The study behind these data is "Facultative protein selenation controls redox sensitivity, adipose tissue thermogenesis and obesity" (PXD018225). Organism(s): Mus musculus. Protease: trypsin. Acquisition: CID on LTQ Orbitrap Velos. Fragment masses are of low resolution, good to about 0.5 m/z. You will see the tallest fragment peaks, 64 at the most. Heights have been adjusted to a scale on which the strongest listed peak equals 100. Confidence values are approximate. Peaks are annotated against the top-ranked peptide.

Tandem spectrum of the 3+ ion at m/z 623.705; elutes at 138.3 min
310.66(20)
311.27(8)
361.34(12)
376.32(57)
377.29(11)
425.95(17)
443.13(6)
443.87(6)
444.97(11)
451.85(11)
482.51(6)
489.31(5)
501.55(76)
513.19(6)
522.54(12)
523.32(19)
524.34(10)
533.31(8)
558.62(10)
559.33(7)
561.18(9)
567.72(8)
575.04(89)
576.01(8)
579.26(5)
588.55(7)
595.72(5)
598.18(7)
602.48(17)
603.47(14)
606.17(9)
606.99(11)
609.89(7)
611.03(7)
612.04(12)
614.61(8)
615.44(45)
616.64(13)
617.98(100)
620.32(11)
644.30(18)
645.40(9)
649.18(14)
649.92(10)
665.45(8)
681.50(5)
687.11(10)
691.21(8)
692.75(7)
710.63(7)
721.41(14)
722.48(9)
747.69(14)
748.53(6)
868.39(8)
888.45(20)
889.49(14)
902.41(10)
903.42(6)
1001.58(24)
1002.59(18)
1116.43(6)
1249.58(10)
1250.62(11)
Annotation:
376.32  y1
523.32  y2
620.32  y3
310.66  y3(2+)
721.41  y4
361.34  y4(2+)
868.39  y5
644.30  b4
888.45  b6
444.97  b6(2+)
1001.58  b7
501.55  b7(2+)
575.04  b8(2+)
1249.58  b9
513.19  b3-H2O
747.69  b11(2+) or y11-NH3(2+)
617.98  precursor-H2O(3+)
377.29  y1 13C
645.40  b4 13C
889.49  b6 13C
1002.59  b7 13C
Best hit: (tmt)-EATLPFLFTPFK(tmt)
P(correct): 99%
Chemical formula: C87[13C]8H143N15[15N]2O21
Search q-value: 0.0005
From protein: GPI ethanolamine phosphate transferase 1 (Pign, Q9R1S3)
Protein positions: 380-391
Neutral mass: 1868.093 Da